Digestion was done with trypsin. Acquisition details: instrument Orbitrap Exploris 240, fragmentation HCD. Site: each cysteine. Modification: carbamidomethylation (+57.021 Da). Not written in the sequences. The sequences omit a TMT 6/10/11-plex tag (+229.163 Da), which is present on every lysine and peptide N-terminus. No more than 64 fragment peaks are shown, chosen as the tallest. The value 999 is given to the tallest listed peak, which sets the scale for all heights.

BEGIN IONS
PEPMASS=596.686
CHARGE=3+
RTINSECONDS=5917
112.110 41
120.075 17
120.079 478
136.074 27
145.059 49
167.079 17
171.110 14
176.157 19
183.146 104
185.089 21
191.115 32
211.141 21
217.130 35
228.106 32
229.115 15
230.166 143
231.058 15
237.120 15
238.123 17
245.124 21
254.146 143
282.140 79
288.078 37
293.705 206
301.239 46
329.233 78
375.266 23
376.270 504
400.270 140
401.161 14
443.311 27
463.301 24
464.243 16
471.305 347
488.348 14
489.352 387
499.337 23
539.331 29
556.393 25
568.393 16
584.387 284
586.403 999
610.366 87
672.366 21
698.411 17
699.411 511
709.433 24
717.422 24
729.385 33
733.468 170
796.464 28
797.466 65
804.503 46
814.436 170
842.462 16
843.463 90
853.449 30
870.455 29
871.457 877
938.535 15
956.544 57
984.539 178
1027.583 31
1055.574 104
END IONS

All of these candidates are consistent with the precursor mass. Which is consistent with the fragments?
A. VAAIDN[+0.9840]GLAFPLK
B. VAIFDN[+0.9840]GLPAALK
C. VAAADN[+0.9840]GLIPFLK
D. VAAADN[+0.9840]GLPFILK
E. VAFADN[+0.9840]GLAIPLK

Choose A, VAAIDN[+0.9840]GLAFPLK. Count the b and y ions that match: 15 for A, 4 for B, 7 for C, 6 for D and 6 for E.

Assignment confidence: 0.99
Fragment matches: {"120.08": "imm(F)", "171.11": "internal GL", "183.15": "internal PL-CO", "211.14": "internal PL", "217.13": "internal FP-CO", "229.12": "internal ID", "230.17": "cleaved tag", "231.06": "internal DN[+0.9840]", "245.12": "internal FP", "288.08": "internal DN[+0.9840]G", "293.71": "y3^2", "301.24": "a1", "329.23": "b1", "376.27": "y1", "400.27": "b2", "401.16": "internal IDN[+0.9840]G", "443.31": "a3", "471.31": "b3", "489.35": "y2", "556.39": "a4", "568.39": "y3-H2O", "584.39": "b4", "586.40": "y3", "699.41": "b5", "733.47": "y4", "804.50": "y5", "814.44": "b6", "843.46": "a7", "853.45": "b7-H2O", "871.46": "b7", "956.54": "a8", "984.54": "b8", "1027.58": "a9", "1055.57": "b9"}